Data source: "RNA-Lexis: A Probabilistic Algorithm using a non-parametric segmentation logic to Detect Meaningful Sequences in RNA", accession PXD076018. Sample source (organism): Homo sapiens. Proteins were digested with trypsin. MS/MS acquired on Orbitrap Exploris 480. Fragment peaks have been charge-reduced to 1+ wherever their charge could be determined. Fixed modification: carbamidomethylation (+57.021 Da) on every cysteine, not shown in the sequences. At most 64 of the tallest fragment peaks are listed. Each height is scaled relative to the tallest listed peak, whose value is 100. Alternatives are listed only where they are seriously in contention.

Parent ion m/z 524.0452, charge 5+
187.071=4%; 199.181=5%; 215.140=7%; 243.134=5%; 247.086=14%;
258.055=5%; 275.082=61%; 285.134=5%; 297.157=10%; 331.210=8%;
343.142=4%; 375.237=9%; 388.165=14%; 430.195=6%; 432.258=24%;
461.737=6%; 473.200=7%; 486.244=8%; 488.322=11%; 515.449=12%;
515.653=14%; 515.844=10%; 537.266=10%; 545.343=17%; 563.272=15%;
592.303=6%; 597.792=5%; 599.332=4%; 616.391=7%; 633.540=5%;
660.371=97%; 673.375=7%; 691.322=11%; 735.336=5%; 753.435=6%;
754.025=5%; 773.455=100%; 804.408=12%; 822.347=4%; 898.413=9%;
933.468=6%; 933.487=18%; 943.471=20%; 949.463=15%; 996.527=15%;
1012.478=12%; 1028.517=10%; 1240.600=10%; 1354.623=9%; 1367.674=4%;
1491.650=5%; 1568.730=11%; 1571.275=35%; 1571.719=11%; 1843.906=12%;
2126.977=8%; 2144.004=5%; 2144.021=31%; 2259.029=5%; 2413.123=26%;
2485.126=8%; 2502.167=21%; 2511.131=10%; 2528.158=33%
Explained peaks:
y3+ +SLR 375.237
y4+ +L 488.322
y6+ +HQ 753.435
y8+ +NE 996.527
y10+ +DE 1240.600
y11+ +N 1354.623
y12++ +D 735.336
y13+ +V 1568.730
y16++ +HFK(carb) 1012.478
b2+ +AD 187.071
b4+ +KD 430.195
b12+ 1491.650
y19-NH3+ 2413.123
y20-NH3+ 2528.158
b3-H2O+ 297.157
Peptide call: ADKDYHFK(carb)VDNDENEHQLSLR
Match confidence: toss-up
Runners-up: ADK(carb)DYHFKVDNDENEHQLSLR - long shot; (carb)-ADKDYHFKVDNDENEHQLSLR - long shot